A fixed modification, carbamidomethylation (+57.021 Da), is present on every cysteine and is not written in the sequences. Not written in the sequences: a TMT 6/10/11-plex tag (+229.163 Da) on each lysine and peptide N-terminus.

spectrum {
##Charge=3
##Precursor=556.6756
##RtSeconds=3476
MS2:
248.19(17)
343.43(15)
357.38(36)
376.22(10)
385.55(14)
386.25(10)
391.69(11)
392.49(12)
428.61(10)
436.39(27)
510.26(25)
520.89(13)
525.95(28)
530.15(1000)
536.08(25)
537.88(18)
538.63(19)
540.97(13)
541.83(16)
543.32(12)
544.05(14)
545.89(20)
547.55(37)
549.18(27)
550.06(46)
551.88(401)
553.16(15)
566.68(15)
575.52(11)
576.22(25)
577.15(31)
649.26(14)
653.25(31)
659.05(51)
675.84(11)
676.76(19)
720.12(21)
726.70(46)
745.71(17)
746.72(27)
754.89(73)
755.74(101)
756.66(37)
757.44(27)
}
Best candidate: KPATYLCK 0.90
Elemental formula: C68[13C]12H133N14[15N]3O18S
Calculated monoisotopic mass: 1667.0049 Da
Error: +0.1 ppm
Share of listed intensity explained: 7%
Cleavages seen: 2 of 7
Species: Mus musculus
Measured neutral mass: 1667.005 Da
Order taken from the database: K1-A3, T4-Y5, L6-K8
Ion assignments: 755.74 b3 | 510.26 b5²⁺ | 756.66 b3 iso1

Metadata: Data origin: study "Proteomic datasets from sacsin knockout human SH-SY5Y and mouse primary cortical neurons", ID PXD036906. The material is from Mus musculus. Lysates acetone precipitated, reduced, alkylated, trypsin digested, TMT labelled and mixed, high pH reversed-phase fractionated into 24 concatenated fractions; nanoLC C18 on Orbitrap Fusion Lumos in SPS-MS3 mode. Protein cleavage by trypsin. Fragmentation by CID. Fragments were measured at unit resolution, so match them within 0.5 m/z.